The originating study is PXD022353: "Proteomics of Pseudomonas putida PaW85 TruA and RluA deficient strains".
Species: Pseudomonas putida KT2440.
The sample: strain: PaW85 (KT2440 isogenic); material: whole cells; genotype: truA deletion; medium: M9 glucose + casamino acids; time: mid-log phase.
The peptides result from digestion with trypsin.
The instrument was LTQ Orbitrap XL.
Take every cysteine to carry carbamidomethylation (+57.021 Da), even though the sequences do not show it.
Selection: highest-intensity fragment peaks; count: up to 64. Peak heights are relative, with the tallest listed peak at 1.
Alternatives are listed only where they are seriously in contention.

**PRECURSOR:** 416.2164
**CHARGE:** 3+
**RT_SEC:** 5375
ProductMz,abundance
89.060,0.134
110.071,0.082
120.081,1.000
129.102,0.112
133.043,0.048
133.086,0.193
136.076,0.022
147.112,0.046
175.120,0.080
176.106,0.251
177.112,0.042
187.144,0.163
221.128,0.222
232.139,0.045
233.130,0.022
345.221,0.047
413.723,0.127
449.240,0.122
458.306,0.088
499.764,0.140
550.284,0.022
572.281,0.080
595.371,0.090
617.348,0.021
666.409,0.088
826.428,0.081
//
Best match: FTTACAHLIGR, high
PTMs: only the fixed ones | Formula: C54H87N17O15S | Calculated mass: 1245.6288 Da | Error: -1.2 ppm | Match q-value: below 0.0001 | Source protein: Glutarate 2-hydroxylase (glaH, Q88IU0) | Protein positions: 114-124
Fragment ions: imm H = 110.071 | imm F = 120.081 | imm C(cam) = 133.043 | y1 = 175.120 | a2 = 221.128 | y2 = 232.139 | y3 = 345.221 | y7^2 = 413.723 | y8^2 = 449.240 | y4 = 458.306 | y9^2 = 499.764 | y10^2 = 550.284 | y5 = 595.371 | y6 = 666.409 | y7 = 826.428